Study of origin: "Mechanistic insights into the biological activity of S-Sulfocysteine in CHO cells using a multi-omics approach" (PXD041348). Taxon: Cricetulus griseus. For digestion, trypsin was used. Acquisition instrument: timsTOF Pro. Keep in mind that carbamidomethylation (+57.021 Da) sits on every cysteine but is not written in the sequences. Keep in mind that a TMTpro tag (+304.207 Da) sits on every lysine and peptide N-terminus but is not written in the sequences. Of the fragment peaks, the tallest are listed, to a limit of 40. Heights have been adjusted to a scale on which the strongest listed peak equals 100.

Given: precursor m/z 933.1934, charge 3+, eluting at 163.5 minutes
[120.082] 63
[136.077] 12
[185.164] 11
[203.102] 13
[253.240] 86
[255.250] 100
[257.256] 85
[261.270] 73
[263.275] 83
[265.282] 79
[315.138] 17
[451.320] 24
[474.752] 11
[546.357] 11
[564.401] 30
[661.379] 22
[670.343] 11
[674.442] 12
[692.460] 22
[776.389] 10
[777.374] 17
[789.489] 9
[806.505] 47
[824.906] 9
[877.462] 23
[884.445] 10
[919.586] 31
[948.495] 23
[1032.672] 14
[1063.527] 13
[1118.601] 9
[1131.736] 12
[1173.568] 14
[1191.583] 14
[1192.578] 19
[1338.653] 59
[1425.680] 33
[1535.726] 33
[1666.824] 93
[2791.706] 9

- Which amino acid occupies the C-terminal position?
  K = lysine.

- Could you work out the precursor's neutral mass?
  By the relation M = (m/z − 1.00728) × 3, M is 2796.558 Da.

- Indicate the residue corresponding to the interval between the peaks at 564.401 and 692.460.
  That is a gap of 128.059, so it matches glutamine (Q) (residue mass 128.059).

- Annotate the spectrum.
  120.08 imm F, 451.32 y1, 546.36 b2, 564.40 y2, 661.38 b3, 692.46 y3, 789.49 y4-NH3, 806.51 y4, 877.46 b5, 919.59 y5, 948.50 b6, 1032.67 y6, 1063.53 b7, 1131.74 y7, 1173.57 b8-H2O, 1191.58 b8, 1192.58 b8 M+1, 1338.65 b9, 1425.68 b10, 1535.73 b11-H2O, 1666.82 b12

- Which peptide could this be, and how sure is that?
  QLDSEADQFSQLVILNQIK
Reliability: 0.99